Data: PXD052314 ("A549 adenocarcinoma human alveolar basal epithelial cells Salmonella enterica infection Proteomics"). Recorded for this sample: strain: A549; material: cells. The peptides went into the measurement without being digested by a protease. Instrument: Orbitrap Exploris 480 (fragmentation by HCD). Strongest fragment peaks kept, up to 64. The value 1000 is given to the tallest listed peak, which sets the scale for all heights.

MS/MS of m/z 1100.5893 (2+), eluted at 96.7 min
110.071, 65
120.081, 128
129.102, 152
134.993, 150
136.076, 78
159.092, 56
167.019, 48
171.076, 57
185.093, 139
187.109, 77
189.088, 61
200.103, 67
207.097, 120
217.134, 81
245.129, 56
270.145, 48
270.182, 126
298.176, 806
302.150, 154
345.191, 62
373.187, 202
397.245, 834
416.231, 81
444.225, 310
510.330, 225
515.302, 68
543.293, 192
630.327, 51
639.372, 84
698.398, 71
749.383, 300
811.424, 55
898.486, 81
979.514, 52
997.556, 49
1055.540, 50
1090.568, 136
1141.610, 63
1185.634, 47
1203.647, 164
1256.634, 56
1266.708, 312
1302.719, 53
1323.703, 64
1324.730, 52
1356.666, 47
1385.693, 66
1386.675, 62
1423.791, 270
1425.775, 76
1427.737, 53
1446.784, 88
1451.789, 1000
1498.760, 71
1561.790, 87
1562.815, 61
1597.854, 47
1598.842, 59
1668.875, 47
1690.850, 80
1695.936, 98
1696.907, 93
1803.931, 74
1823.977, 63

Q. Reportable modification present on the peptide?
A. Yes, this peptide has acetylation on the N-terminus.

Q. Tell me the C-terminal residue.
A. T, that is, threonine.

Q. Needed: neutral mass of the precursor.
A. 2199.164 Da, the result of (m/z minus 1.00728) times 2.

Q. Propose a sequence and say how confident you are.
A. [Acetyl]-AALVLEDGSVLRGQPFGAAVST
Reliability: 0.99

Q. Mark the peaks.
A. b14 = 1451.789; b4 = 397.245; b3 = 298.176; b12 = 1266.708; internal PFGAA = 444.225; y8 = 749.383; a14 = 1423.791; b5 = 510.330; internal QPF = 373.187; internal PFGAAV = 543.293; y12 = 1203.647; internal PFG = 302.150; b2 = 185.093; y11 = 1090.568; immonium F = 120.081; a3 = 270.182; y2 = 207.097; y15 = 1446.784; y16 = 1561.790; b6 = 639.372; internal PF-CO = 217.134; y17 = 1690.850; internal SV = 187.109; y18 = 1803.931; internal GAA = 200.103; b18 = 1823.977; y2-H2O = 189.088; internal PF = 245.129; b8 = 811.424; y13 = 1302.719; b10-H2O = 979.514; y12-H2O = 1185.634

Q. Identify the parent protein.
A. Multifunctional protein CAD (CAD, P27708, Homo sapiens), residues 2 to 23.

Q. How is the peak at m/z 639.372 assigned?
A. The peak at m/z 639.372 belongs to b6, i.e. the first 6 residues (AALVLE), charge 1+.

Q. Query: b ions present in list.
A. b2, b3, b4, b5, b6, b8, b12, b14 and b18.